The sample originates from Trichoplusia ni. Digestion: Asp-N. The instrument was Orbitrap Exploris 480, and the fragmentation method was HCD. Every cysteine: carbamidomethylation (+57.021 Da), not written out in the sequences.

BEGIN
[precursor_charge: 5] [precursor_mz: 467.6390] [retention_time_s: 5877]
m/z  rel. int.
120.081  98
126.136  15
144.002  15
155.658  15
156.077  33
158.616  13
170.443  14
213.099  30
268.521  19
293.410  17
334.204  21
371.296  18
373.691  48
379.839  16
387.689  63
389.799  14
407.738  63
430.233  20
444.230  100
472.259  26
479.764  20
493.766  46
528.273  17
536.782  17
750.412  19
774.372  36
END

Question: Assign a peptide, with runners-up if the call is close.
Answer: DARFFHLVFEEEFGRIKGH
Match probability: 99%

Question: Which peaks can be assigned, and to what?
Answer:
- y1, 156.077
- y2, 213.099
- y6++, 334.204
- y7++, 407.738
- y8++, 472.259
- y9++, 536.782
- b6, 774.372
- b6++, 387.689
- b7++, 444.230
- b8++, 493.766
- y9-NH3++, 528.273
- Imm-F, 120.081

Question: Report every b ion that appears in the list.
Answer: b6, b7 and b8.

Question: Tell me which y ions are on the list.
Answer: y1, y2, y6, y7, y8 and y9.

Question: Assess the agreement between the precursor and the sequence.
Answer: The calculated m/z equals 467.6414; accordingly, the error equals -5.1 ppm.